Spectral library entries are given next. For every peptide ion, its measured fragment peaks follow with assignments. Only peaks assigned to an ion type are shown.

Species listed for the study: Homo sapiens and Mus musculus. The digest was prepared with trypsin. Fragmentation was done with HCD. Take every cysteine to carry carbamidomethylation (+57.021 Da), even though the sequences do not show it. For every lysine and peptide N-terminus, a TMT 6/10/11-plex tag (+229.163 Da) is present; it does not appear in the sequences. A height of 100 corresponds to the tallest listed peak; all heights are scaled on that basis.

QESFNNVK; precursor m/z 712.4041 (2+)
(120.081,3) [Imm-F] (230.170,100) [tag ion] (330.233,10) [a1] (358.228,15) [b1] (376.276,41) [y1]
(459.277,8) [a2] (475.344,10) [y2] (487.273,11) [b2] (546.305,4) [a3] (574.301,7) [b3]
(589.382,7) [y3] (693.379,5) [a4] (703.416,11) [y4] (703.888,13) [precursor-NH3^2+] (721.374,6) [b4]
(835.415,9) [b5] (921.462,3) [a6] (937.524,6) [y6] (949.461,20) [b6] (1048.531,12) [b7]
(1066.552,9) [y7]
Chance of being right: 0.99

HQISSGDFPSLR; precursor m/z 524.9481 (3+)
(110.071,6) [Imm-H] (120.081,21) [Imm-F] (158.092,6) [y1-NH3] (175.119,38) [y1] (184.118,7) [b1^2+]
(201.123,4) [IS internal] (230.170,32) [tag ion] (236.647,11) [y4^2+] (248.147,64) [b2^2+] (260.087,7) [SGD internal]
(271.176,5) [y2-NH3] (288.203,10) [y2] (304.690,11) [b3^2+] (339.199,13) [b4-H2O^2+] (339.236,10) [a1]
(339.696,6) [b4-NH3^2+] (347.119,4) [SSGD internal] (348.205,11) [b4^2+] (367.229,100) [b1] (375.235,11) [y3]
(455.261,19) [y4-NH3] (467.293,10) [a2] (469.235,4) [b7-NH3^2+] (472.288,64) [y4] (477.746,7) [b7^2+]
(495.288,97) [b2] (580.377,4) [a3] (602.331,6) [y5-NH3] (608.371,14) [b3] (619.356,83) [y5]
(695.403,6) [b4] (734.382,10) [y6] (791.404,17) [y7] (878.435,31) [y8] (947.454,6) [y9-H2O]
(954.483,12) [b7] (965.466,43) [y9]
Chance of being right: 0.99

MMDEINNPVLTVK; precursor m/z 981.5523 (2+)
(230.169,100) [tag ion] (333.219,5) [a1] (361.210,9) [b1] (376.275,44) [y1] (475.345,8) [y2]
(492.258,5) [b2] (576.392,15) [y3] (607.277,31) [b3] (689.471,9) [y4] (736.314,24) [b4]
(821.412,6) [a5] (849.402,9) [b5] (885.591,11) [y6] (963.457,8) [b6] (972.545,8) [precursor-H2O^2+]
(973.019,6) [precursor-NH3^2+] (1077.483,14) [b7] (1386.686,6) [b10]
Chance of being right: 0.90

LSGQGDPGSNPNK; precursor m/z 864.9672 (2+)
(230.170,100) [tag ion] (315.259,22) [a1] (343.254,23) [b1] (356.157,7) [PGSN internal] (376.275,24) [y1]
(402.290,4) [a2] (430.286,16) [b2] (473.297,5) [y2-NH3] (487.307,9) [b3] (587.371,66) [y3]
(615.367,16) [b4] (672.390,9) [b5] (701.413,8) [y4] (769.401,4) [b6-H2O] (770.383,4) [b6-NH3]
(787.415,100) [b6] (924.503,7) [y7-H2O] (925.497,8) [y7-NH3] (942.520,82) [y7] (1028.512,5) [b9]
(1142.560,11) [b10] (1386.685,4) [y12]
Chance of being right: 0.99

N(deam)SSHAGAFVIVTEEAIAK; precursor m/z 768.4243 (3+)
(110.071,2) [Imm-H] (120.080,2) [Imm-F] (203.102,2) [TE-CO internal] (230.170,10) [tag ion] (231.098,2) [TE internal]
(328.663,12) [b4^2+] (330.130,2) [EEA internal] (345.197,8) [b1] (360.140,2) [TEE internal] (364.182,10) [b5^2+]
(376.275,27) [y1] (383.685,2) [b6-H2O^2+] (392.692,36) [b6^2+] (414.213,11) [b2-H2O] (419.210,1) [b7-H2O^2+]
(428.211,100) [b7^2+] (431.176,3) [TEEA internal] (447.312,44) [y2] (492.738,1) [b8-H2O^2+] (501.246,3) [b3-H2O]
(501.745,87) [b8^2+] (519.260,4) [b3] (551.279,66) [b9^2+] (560.397,23) [y3] (607.821,27) [b10^2+]
(631.433,19) [y4] (656.320,6) [b4] (657.353,9) [b11^2+] (698.872,7) [b12-H2O^2+] (727.355,4) [b5]
(742.466,2) [y5-H2O] (760.475,14) [y5] (763.400,2) [b13-H2O^2+] (784.379,3) [b6] (836.923,3) [b14^2+]
(855.413,6) [b7] (889.517,11) [y6] (972.545,3) [y7-H2O] (974.493,2) [a8] (990.564,21) [y7]
(1002.478,6) [b8] (1089.630,14) [y8] (1101.547,6) [b9] (1202.718,6) [y9] (1214.634,4) [b10]
(1301.797,2) [y10]
Chance of being right: 0.99